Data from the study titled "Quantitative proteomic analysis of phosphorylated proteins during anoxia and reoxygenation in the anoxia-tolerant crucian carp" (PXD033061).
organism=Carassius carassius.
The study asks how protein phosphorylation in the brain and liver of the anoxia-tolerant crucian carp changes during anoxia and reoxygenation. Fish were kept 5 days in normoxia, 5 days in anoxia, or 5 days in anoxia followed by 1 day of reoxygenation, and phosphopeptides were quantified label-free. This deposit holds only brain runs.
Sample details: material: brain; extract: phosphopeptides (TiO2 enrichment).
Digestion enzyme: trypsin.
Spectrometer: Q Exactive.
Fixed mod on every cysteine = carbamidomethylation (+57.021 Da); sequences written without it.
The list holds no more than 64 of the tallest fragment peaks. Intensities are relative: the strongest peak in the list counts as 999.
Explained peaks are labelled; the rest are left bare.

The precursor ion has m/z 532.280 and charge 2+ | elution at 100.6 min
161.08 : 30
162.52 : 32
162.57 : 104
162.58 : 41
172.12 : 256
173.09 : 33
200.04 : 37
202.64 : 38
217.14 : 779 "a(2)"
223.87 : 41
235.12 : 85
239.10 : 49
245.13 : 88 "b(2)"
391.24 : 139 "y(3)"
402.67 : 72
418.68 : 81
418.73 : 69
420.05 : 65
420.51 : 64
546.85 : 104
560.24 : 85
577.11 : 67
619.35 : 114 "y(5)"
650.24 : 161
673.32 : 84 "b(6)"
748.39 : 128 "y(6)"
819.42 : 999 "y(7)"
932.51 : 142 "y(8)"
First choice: MLAELDMLK (confidence 0.99)
Explained intensity: 62%; Bonds covered: 5 of 8; Residues whose order the peaks leave open: L5-D6, M7-K9